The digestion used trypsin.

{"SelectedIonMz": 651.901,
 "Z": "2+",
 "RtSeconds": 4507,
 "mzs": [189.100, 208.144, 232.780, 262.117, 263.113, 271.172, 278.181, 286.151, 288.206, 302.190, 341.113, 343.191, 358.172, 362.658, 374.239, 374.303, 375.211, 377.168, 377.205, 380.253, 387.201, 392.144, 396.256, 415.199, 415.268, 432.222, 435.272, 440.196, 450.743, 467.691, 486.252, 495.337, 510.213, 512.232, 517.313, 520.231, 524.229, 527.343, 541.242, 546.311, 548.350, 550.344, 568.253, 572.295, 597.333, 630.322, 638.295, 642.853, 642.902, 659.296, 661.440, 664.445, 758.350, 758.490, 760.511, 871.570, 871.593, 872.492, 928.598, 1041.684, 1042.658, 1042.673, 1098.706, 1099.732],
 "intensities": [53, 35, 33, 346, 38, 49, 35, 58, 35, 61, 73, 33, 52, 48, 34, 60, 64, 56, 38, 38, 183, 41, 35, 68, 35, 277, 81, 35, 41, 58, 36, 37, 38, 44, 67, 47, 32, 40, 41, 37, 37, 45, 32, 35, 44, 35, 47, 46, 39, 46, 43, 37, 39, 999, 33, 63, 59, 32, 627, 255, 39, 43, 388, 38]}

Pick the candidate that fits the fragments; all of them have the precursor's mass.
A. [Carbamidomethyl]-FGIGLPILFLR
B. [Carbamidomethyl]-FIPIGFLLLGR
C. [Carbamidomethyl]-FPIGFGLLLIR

Select A ([Carbamidomethyl]-FGIGLPILFLR).

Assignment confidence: strong
Peak labels:
* 288.206 = y_2
* 435.272 = y_3
* 548.350 = y_4
* 661.440 = y_5
* 758.490 = y_6
* 871.570 = y_7
* 928.598 = y_8
* 1041.684 = y_9
* 1098.706 = y_10
* 262.117 = b_2
* 432.222 = b_4
* 271.172 = y_2-NH3
* 642.902 = p-H2O^2